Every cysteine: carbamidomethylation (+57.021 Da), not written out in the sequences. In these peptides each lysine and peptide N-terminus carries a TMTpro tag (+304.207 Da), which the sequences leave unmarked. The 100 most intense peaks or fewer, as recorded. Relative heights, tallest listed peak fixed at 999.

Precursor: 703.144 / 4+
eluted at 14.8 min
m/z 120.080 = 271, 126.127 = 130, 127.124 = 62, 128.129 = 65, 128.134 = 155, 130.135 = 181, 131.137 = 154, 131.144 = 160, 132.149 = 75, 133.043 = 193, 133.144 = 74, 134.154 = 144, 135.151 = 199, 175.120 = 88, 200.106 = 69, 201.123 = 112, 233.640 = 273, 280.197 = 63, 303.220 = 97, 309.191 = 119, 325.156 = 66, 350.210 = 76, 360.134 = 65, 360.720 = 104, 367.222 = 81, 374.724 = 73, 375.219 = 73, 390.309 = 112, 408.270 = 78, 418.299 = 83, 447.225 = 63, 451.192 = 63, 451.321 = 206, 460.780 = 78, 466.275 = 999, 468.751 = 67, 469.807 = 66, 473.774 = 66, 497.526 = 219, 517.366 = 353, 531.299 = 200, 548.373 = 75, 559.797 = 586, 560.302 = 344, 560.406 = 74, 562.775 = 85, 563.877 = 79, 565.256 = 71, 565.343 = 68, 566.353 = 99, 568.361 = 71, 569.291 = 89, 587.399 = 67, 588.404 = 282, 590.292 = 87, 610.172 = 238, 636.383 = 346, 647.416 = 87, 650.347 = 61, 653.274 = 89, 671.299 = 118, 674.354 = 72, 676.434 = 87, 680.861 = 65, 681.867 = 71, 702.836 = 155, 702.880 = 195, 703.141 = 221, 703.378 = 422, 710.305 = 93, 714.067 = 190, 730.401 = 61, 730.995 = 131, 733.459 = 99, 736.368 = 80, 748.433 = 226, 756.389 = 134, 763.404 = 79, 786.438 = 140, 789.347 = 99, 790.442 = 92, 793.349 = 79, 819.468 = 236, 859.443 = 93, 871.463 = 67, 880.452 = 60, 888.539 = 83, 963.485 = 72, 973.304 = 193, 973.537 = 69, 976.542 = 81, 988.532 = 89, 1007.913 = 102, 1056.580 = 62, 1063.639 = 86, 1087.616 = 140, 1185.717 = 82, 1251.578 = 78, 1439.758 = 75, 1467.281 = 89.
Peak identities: 175.12 -> y1 | 466.28 -> y4 | 233.64 -> y4^2 | 565.34 -> y5 | 636.38 -> y6 | 1063.64 -> y10 | 418.30 -> b1 | 517.37 -> b2 | 588.40 -> b3 | 748.43 -> b4 | 819.47 -> b5 | 390.31 -> a1 | 560.41 -> a3 | 703.14 -> parent^4 | 360.13 -> int(CAQ) | 133.04 -> imm C(cam) | 126.13 -> tag reporter | 127.12 -> tag reporter | 128.13 -> tag reporter | 128.13 -> tag reporter | 130.14 -> tag reporter | 131.14 -> tag reporter | 131.14 -> tag reporter | 132.15 -> tag reporter | 133.14 -> tag reporter | 134.15 -> tag reporter | 135.15 -> tag reporter
Peptide: LVACAQNGLEVSLSSLNLAVPPPR (confidence 90%)
Formula: C117[13C]7H210N32[15N]2O37S | Source protein: Epidermal growth factor receptor substrate 15 (EPS15, P42566) | Species: Homo sapiens | Neutral mass: 2808.547 Da

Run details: Species sampled: Homo sapiens. Peptides were produced with trypsin as the protease. Note that the data were acquired on Orbitrap Astral with HCD fragmentation.